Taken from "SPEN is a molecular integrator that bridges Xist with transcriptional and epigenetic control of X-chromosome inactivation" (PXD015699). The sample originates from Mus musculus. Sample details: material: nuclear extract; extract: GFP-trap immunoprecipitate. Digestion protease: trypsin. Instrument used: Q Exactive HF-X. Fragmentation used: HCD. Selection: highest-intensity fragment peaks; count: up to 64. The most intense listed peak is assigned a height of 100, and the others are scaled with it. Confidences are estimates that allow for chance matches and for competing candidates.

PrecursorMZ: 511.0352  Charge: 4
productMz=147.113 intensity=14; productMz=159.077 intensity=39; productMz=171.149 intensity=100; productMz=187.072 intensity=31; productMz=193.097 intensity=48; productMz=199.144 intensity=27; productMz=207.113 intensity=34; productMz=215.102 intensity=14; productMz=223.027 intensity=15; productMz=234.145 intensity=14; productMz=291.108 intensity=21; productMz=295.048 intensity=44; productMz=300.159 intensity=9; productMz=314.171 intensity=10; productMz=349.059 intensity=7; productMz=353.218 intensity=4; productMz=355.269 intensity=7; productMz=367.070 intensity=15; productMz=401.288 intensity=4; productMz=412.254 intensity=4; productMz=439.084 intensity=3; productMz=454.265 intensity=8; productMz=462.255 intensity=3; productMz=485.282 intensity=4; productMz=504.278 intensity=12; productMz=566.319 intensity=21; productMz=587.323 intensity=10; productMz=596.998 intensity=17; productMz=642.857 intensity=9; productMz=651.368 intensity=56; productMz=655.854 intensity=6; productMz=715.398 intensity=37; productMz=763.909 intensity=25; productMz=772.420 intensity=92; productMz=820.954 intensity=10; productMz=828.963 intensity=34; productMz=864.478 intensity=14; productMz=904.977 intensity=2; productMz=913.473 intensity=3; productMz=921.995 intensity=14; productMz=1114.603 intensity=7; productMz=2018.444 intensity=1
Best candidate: VVDALNQGLPRIPYRDSK
Conf.: 99%
Mods: none
Chemical formula: C90H149N27O27
Error: +0.0 ppm
Intensity explained: 66%
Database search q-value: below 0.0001
Source protein: Kinesin-like protein KIF22 (Kif22, Q3V300)
Annotated peaks: 171.149 a2 | 772.420 y13^2 | 651.368 y11^2 | 159.077 int DA-28 | 715.398 y12^2 | 828.963 y14^2 | 187.072 int DA | 199.144 b2 | 763.909 y13-17^2 | 566.319 y9^2 | 147.113 y1 | 921.995 y16^2 | 215.102 int VD | 234.145 y2 | 864.478 y15^2 | 314.171 b3 | 642.857 y11-17^2 | 1114.603 y9-17 | 913.473 y16-17^2